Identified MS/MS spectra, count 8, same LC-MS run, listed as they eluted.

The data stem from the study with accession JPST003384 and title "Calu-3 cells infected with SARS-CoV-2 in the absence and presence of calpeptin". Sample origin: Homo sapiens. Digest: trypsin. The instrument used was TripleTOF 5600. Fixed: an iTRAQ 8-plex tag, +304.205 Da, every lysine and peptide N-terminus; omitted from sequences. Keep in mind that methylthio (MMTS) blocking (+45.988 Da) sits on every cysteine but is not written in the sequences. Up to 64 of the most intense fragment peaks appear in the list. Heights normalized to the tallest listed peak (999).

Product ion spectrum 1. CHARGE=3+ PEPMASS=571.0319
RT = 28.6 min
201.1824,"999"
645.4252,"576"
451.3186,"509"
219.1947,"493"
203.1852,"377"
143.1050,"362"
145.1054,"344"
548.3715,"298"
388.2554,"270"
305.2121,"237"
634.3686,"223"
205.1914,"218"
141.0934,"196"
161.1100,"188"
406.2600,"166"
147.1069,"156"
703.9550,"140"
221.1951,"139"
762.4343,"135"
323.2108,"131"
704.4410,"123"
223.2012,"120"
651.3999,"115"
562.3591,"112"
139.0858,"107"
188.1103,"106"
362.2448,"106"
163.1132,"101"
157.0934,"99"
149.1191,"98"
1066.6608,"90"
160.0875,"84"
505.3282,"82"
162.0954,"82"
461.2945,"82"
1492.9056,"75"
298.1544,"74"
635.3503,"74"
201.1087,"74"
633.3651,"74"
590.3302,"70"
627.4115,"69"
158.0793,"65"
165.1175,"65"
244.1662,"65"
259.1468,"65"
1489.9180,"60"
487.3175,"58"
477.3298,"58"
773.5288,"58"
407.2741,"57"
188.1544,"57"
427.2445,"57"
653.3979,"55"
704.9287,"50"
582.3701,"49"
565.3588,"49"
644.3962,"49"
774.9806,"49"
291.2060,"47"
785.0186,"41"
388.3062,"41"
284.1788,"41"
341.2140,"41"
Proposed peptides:
1. TVEKPPK, probability 0.99
Formula: C57[13C]21H135N18[15N]3O20; Share of listed intensity explained: 28%; Bonds covered: 6 of 6; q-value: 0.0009
Identified fragments: 305.2121 (intact tag) | 323.2108 (y3^2) | 406.2600 (b1) | 451.3186 (y1) | 477.3298 (a2) | 487.3175 (b2-H2O) | 505.3282 (b2) | 548.3715 (y2) | 565.3588 (p-NH3^3) | 582.3701 (b5^2) | 627.4115 (y3-H2O) | 634.3686 (b3) | 645.4252 (y3) | 1066.6608 (b4)

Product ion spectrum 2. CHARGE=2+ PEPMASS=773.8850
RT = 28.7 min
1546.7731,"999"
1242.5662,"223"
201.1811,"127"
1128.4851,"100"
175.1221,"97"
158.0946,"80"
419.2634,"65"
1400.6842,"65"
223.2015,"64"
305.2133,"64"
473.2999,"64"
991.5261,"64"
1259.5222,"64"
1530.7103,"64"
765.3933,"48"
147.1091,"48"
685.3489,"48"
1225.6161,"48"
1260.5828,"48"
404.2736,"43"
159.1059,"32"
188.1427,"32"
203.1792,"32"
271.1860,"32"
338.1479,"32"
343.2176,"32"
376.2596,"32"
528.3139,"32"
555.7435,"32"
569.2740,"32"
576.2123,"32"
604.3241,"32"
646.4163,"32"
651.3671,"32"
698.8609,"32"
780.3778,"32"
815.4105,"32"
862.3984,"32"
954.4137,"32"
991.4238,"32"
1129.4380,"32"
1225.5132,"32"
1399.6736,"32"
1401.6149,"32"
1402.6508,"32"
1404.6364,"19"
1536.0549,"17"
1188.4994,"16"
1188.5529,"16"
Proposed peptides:
1. NHEEEMNALR, probability 0.90
Formula: C56[13C]7H103N20[15N]O22S; Share of listed intensity explained: 15%; Bonds covered: 4 of 9; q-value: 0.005
Identified fragments: 158.0946 (y1-NH3) | 175.1221 (y1) | 305.2133 (intact tag) | 419.2634 (b1) | 528.3139 (a2) | 555.7435 (y9-H2O^2) | 604.3241 (y5) | 685.3489 (b3) | 862.3984 (y7)

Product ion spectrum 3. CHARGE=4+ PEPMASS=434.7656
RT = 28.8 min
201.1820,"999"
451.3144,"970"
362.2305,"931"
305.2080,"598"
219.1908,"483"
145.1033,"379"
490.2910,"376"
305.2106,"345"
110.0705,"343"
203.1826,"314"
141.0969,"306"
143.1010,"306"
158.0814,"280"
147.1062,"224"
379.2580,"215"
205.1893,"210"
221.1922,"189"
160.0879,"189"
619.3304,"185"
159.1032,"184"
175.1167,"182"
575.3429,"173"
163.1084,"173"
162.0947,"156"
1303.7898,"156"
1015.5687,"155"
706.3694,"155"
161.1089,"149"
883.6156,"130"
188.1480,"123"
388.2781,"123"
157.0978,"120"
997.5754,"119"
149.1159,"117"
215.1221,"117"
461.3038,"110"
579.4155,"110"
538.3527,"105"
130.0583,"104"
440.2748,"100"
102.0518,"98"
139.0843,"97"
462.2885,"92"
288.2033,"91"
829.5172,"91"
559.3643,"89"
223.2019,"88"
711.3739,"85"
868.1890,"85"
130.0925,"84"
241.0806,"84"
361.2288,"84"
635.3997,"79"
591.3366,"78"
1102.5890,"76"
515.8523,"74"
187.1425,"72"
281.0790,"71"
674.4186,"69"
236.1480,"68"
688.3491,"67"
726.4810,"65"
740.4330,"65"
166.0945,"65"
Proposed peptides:
1. GQESFKK, probability 0.99
Formula: C57[13C]21H130N19[15N]3O21; Share of listed intensity explained: 27%; Bonds covered: 6 of 6; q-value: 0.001; Protein match: Nucleophosmin (NPM1, P06748)
Identified fragments: 305.2106 (intact tag) | 362.2305 (b1) | 451.3144 (y1) | 490.2910 (b2) | 515.8523 (y3^2) | 559.3643 (y4^2) | 591.3366 (a3) | 619.3304 (b3) | 688.3491 (b4-H2O) | 706.3694 (b4) | 883.6156 (y2)

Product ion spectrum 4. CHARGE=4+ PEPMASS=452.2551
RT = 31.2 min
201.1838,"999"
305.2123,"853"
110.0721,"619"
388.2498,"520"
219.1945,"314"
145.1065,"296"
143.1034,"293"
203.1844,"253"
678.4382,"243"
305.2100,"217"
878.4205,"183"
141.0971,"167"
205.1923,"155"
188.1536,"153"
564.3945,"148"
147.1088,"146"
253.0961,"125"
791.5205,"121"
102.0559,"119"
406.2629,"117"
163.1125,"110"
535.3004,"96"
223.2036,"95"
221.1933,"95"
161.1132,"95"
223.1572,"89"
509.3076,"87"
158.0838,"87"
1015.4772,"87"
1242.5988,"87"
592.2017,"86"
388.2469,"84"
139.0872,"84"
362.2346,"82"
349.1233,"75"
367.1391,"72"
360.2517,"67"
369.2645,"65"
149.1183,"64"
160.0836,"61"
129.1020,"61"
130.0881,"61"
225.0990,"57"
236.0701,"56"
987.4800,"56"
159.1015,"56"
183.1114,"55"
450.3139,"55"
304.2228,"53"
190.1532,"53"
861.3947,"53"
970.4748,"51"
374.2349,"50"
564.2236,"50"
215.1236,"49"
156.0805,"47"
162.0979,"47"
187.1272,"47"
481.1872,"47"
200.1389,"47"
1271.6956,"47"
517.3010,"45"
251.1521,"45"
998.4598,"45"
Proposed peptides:
1. TENNDHINLK, probability 0.99
Formula: C63[13C]14H128N22[15N]2O25; Share of listed intensity explained: 33%; Bonds covered: 6 of 9; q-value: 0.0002; Protein match: Small ubiquitin-related modifier 2 (SUMO2, P61956)
Identified fragments: 102.0559 (immonium E) | 110.0721 (immonium H) | 305.2123 (intact tag) | 406.2629 (b1) | 517.3010 (b2-H2O) | 535.3004 (b2) | 564.3945 (y2) | 678.4382 (y3) | 791.5205 (y4) | 861.3947 (b5-NH3) | 878.4205 (b5) | 987.4800 (a6) | 998.4598 (b6-NH3) | 1015.4772 (b6) | 1242.5988 (b8) | 1271.6956 (y8)

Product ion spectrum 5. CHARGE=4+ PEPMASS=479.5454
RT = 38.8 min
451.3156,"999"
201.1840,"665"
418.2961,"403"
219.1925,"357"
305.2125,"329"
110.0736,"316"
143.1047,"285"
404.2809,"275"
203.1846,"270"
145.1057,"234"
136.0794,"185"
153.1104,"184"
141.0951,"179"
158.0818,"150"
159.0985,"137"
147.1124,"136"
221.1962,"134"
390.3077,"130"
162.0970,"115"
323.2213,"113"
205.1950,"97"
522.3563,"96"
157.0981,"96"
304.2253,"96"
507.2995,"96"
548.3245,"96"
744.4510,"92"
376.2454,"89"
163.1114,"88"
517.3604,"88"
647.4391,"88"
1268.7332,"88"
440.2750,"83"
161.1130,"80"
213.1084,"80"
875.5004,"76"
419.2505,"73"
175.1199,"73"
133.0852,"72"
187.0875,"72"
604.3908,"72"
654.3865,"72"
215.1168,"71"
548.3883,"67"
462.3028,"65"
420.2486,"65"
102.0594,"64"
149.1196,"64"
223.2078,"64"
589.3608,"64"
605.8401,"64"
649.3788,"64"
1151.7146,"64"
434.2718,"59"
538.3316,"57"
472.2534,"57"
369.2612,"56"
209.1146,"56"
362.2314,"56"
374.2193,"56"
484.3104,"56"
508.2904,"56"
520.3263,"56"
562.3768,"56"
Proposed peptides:
1. VLSGTIHAGQPVK, probability 0.90
Formula: C72[13C]14H147N23[15N]2O23; Share of listed intensity explained: 27%; Bonds covered: 5 of 12; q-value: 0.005; Protein match: 116 kDa U5 small nuclear ribonucleoprotein component (EFTUD2, Q15029)
Identified fragments: 110.0736 (immonium H) | 305.2125 (intact tag) | 404.2809 (b1) | 451.3156 (y1) | 517.3604 (b2) | 604.3908 (b3) | 647.4391 (y3) | 744.4510 (b5-H2O) | 1268.7332 (b10)

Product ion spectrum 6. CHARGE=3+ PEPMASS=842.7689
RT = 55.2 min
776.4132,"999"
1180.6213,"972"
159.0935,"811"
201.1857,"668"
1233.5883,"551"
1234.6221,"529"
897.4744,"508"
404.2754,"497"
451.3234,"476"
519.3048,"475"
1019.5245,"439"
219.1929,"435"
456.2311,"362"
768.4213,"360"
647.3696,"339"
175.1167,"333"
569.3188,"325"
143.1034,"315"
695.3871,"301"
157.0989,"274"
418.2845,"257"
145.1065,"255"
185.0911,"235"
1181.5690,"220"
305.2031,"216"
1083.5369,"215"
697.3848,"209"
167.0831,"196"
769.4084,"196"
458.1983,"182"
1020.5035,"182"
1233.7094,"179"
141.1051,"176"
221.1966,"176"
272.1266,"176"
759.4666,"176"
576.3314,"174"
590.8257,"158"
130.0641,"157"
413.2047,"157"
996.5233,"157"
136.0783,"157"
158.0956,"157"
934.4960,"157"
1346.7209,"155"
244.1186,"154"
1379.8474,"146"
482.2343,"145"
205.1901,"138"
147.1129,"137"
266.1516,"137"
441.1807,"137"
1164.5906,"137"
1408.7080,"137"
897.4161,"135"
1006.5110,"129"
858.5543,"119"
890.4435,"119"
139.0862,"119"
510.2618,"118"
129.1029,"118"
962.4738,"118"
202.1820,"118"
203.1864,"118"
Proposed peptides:
1. VDGAEWGVDLPSVEAQLGSHR, probability 0.99
Formula: C103[13C]7H172N31[15N]O36; Share of listed intensity explained: 51%; Bonds covered: 17 of 20; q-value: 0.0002; Protein match: Plectin (PLEC, Q15149)
Identified fragments: 129.1029 (internal GV-CO) | 157.0989 (internal GV) | 159.0935 (immonium W) | 167.0831 (internal PS-H2O) | 175.1167 (y1) | 185.0911 (internal PS) | 272.1266 (internal GVD) | 404.2754 (b1) | 413.2047 (internal DLPS) | 456.2311 (y4) | 519.3048 (b2) | 569.3188 (y5) | 576.3314 (b3) | 647.3696 (b4) | 697.3848 (y6) | 768.4213 (y7) | 776.4132 (b5) | 934.4960 (a6) | 962.4738 (b6) | 996.5233 (y9) | 1019.5245 (b7) | 1083.5369 (y10) | 1180.6213 (y11) | 1233.5883 (b9) | 1408.7080 (y13)

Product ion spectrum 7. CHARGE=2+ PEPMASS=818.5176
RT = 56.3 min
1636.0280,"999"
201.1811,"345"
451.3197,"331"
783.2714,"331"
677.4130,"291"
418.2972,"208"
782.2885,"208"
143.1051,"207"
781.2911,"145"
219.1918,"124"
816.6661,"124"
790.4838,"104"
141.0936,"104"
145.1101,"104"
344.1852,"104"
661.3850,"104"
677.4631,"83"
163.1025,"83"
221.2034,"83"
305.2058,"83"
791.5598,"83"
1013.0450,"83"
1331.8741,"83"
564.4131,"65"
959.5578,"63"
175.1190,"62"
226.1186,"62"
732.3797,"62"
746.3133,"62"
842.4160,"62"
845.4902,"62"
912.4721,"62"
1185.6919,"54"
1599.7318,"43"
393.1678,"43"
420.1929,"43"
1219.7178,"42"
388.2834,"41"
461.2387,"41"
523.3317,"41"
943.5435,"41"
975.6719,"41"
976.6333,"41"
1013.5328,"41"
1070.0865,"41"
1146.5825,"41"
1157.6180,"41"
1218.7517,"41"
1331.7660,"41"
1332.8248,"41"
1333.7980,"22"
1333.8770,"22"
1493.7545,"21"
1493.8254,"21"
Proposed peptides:
1. LQDAINILK, probability 0.99
Formula: C60[13C]14H130N18[15N]2O20; Share of listed intensity explained: 33%; Bonds covered: 6 of 8; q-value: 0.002; Protein match: Leucine-rich PPR motif-containing protein, mitochondrial (LRPPRC, P42704)
Identified fragments: 418.2972 (b1) | 451.3197 (y1) | 564.4131 (y2) | 661.3850 (b3) | 845.4902 (b5) | 959.5578 (b6) | 1185.6919 (b8) | 1218.7517 (y8) | 1636.0280 (p)

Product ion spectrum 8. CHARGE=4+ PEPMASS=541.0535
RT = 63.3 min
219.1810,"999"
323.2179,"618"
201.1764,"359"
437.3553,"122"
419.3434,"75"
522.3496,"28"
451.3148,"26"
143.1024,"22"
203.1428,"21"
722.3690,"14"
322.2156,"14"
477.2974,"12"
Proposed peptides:
1. TAMNVNEIFMAIAK, probability 0.90
Formula: C82[13C]14H161N23[15N]2O26S2; Share of listed intensity explained: 4%; Bonds covered: 4 of 13; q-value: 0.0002; Protein match: Ras-related protein Rab-5C (RAB5C, P51148)
Identified fragments: 451.3148 (y1) | 477.2974 (b2) | 522.3496 (y2) | 722.3690 (b4)